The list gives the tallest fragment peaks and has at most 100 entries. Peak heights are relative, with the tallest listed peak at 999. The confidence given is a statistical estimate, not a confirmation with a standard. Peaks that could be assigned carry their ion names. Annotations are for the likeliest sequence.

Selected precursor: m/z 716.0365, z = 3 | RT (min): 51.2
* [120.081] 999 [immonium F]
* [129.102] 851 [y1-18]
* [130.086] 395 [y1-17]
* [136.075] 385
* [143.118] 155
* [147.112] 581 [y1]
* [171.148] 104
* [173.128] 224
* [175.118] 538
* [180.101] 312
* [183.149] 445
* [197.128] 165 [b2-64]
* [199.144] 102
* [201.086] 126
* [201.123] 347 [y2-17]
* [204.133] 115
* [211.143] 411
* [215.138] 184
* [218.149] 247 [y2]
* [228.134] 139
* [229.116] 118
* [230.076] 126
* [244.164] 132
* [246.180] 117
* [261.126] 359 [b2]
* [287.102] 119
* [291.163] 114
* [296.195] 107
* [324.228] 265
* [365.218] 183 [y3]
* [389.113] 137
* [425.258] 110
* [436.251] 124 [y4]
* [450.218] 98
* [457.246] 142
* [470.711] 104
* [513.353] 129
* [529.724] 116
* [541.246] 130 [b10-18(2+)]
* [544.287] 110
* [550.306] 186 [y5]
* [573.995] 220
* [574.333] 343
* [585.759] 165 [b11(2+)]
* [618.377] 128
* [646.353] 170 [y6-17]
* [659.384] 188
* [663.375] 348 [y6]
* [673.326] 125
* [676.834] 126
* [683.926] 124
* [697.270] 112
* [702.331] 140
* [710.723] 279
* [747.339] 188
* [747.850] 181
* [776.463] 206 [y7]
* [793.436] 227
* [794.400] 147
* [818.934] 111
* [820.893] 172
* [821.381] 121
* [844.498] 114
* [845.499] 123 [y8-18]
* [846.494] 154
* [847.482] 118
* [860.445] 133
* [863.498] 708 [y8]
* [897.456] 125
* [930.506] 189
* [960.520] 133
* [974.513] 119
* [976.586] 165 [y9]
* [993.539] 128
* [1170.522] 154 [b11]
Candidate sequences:
* IM[Oxidation]NVGHETSNALSLINAFAK (99%)
Elemental formula: C93H152N26O30S; Cleavages seen: 10 of 19; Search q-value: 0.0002

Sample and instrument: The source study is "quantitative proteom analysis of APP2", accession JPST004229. Taxon: Arabidopsis thaliana. Proteins were proteolysed with trypsin. Instrument = Orbitrap Exploris 480; fragmentation = HCD.